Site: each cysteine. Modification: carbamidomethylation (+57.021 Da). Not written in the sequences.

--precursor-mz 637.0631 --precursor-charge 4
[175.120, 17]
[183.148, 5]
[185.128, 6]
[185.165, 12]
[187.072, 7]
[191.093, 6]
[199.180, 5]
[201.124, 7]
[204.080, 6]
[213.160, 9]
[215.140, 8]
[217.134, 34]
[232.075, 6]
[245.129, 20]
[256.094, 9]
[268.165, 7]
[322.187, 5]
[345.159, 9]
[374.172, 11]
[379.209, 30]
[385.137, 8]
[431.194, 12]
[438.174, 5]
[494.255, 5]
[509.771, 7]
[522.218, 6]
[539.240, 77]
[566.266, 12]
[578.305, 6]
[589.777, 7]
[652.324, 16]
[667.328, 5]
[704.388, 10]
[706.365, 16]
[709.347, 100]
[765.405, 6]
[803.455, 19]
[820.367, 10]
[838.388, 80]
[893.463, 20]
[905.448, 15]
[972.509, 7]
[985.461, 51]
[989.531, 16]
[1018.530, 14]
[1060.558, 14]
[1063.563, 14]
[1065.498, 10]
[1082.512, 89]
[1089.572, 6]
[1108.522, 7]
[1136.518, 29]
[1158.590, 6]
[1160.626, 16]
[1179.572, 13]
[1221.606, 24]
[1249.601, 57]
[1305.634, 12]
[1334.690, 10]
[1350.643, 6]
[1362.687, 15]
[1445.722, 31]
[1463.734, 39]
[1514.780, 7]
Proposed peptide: DANHKPELICALTPFEGLCGFR (confident)
Mods: only the fixed ones
Molecular formula: C112H173N31O33S2
Calculated mass: 2544.2253 Da
Error: -0.8 ppm
Matched intensity: 71%
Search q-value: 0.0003
Protein: mannose-6-phosphate isomerase (manA, A0ABY3Z648)
Protein's organism: Streptomyces rimosus
Neutral mass: 2544.223 Da
Assignments:
[175.120, 17] "y1"
[183.148, 5] "?"
[185.128, 6] "int(AL)"
[185.165, 12] "?"
[187.072, 7] "b2"
[191.093, 6] "?"
[199.180, 5] "?"
[201.124, 7] "?"
[204.080, 6] "int(CA-CO)"
[213.160, 9] "?"
[215.140, 8] "int(LT)"
[217.134, 34] "int(PF-CO)"
[232.075, 6] "int(CA)"
[245.129, 20] "int(PF)"
[256.094, 9] "?"
[268.165, 7] "?"
[322.187, 5] "y2"
[345.159, 9] "int(ICA)"
[374.172, 11] "int(PFE)"
[379.209, 30] "y3"
[385.137, 8] "?"
[431.194, 12] "int(PFEG)"
[438.174, 5] "b4"
[494.255, 5] "?"
[509.771, 7] "b9++"
[522.218, 6] "y4-NH3"
[539.240, 77] "y4"
[566.266, 12] "b5"
[578.305, 6] "?"
[589.777, 7] "?"
[652.324, 16] "y5"
[667.328, 5] "?"
[704.388, 10] "?"
[706.365, 16] "?"
[709.347, 100] "y6"
[765.405, 6] "?"
[803.455, 19] "?"
[820.367, 10] "?"
[838.388, 80] "y7"
[893.463, 20] "?"
[905.448, 15] "b8"
[972.509, 7] "?"
[985.461, 51] "y8"
[989.531, 16] "?"
[1018.530, 14] "b9"
[1060.558, 14] "?"
[1063.563, 14] "?"
[1065.498, 10] "?"
[1082.512, 89] "y9"
[1089.572, 6] "?"
[1108.522, 7] "?"
[1136.518, 29] "?"
[1158.590, 6] "?"
[1160.626, 16] "?"
[1179.572, 13] "?"
[1221.606, 24] "a11"
[1249.601, 57] "b11"
[1305.634, 12] "?"
[1334.690, 10] "a12"
[1350.643, 6] "y12-NH3"
[1362.687, 15] "b12"
[1445.722, 31] "b13-H2O"
[1463.734, 39] "b13"
[1514.780, 7] "?"

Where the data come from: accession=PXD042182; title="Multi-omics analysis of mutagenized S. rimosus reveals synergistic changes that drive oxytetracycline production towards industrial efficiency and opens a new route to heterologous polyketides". Taxonomy: Streptomyces rimosus subsp. rimosus. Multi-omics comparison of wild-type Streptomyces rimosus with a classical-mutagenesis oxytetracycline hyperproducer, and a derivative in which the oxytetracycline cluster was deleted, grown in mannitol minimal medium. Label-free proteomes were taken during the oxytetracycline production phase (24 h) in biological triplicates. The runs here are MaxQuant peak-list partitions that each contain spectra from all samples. Sample conditions: material: cells. Digestion was done with trypsin. Analysis was carried out on Q Exactive HF. These are deconvoluted peaks, so an ion of higher charge, the precursor included, can appear at its 1+ m/z.